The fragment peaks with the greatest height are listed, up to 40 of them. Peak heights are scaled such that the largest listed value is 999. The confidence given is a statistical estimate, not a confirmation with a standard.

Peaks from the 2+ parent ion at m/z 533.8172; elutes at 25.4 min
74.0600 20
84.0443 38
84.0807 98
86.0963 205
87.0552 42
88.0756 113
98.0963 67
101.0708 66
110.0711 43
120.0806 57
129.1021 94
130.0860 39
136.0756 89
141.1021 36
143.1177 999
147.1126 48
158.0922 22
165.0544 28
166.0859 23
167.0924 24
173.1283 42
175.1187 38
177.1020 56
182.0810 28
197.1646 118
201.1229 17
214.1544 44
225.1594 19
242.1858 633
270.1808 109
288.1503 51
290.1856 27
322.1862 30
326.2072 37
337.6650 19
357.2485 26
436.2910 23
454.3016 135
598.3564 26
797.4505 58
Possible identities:
1) [Carbamidomethyl]-LVAQGSPPLK (prob. 0.75)
Explained peaks: 84.04 Q-NH3 immonium, 84.08 K-NH3 immonium, 86.10 L/I immonium, 101.07 Q immonium, 129.10 y1-H2O, 130.09 y1-NH3, 143.12 a1, 147.11 y1, 242.19 a2, 270.18 b2, 357.25 y3, 436.29 y4-H2O, 454.30 y4, 598.36 y6, 797.45 y8

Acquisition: The protease used was trypsin. Fragmentation method: HCD.